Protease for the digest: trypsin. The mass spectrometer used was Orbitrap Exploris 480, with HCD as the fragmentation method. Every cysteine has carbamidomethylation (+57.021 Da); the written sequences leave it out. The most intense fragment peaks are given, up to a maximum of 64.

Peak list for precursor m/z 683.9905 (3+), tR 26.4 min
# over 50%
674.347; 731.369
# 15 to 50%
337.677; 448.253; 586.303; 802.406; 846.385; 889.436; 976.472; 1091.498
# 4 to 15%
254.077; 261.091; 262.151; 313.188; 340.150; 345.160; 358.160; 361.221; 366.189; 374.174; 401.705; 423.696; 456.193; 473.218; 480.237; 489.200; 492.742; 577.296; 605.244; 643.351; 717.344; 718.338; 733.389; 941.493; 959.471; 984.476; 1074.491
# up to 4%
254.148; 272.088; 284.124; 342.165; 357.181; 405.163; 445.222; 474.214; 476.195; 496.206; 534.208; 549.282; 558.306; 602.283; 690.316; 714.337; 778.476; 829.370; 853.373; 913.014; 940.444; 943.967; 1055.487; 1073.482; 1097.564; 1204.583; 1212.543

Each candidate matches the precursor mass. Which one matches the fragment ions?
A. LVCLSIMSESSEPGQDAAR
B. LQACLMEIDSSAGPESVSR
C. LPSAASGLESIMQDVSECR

The answer is B, LQACLMEIDSSAGPESVSR. b and y ions matched in the spectrum: 0 for A, 22 for B and 0 for C.

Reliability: high
Fragment assignments:
int ME: 261.091
y2: 262.151
int GPE: 284.124
b3: 313.188
y6++: 337.677
int EID-H2O: 340.150
int ACL: 345.160
y7-H2O++: 357.181
int EID: 358.160
y3: 361.221
y7++: 366.189
int LME: 374.174
y8++: 401.705
int CLM: 405.163
y9++: 445.222
y4: 448.253
b4-NH3: 456.193
b4: 473.218
int MEID: 489.200
int CLME: 534.208
a5: 558.306
y5: 577.296
b5: 586.303
y6: 674.347
y7-NH3: 714.337
b6: 717.344
y7: 731.369
y8: 802.406
b7: 846.385
y9: 889.436
b8: 959.471
y10: 976.472
y11-H2O: 1073.482
b9: 1074.491
y11: 1091.498
y12: 1204.583
Likely co-fragmented peptide: YGGEEFAVVLPEDGPDKAR, 3+, precursor 683.67. Ions: y6 643.351, b8 853.373, y9 984.476, y10 1097.564